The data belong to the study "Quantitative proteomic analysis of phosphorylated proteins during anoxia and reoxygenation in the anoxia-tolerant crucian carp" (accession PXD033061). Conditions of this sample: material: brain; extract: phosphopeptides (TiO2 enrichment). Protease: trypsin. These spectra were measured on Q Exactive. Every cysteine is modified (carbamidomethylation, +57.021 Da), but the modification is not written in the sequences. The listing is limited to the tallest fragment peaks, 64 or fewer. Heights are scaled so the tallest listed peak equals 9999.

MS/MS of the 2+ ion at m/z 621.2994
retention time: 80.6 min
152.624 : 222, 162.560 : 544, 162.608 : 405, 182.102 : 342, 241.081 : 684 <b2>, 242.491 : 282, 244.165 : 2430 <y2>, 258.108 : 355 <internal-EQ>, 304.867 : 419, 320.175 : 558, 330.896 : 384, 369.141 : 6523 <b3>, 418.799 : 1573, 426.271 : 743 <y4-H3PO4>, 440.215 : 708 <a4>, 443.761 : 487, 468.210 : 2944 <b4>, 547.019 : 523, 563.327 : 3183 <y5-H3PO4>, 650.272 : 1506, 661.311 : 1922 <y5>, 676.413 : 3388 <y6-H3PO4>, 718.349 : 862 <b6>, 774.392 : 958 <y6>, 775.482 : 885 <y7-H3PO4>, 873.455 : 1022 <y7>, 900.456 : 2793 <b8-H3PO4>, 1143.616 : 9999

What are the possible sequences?
(pyro)-QEQVIHLS(ph)PK, high

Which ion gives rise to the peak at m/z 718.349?
m/z 718.349 is due to b6, that is, the first 6 residues (QEQVIH), charge 1+.

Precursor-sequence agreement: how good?
The error is -0.9 ppm relative to the theoretical m/z of 621.2999.

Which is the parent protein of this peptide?
Signal-induced proliferation-associated 1-like protein 1 isoform X1 (LOC113120890, A0A6P6RMN9, Carassius auratus), residues 1250 to 1259 (shared; other genes: 1).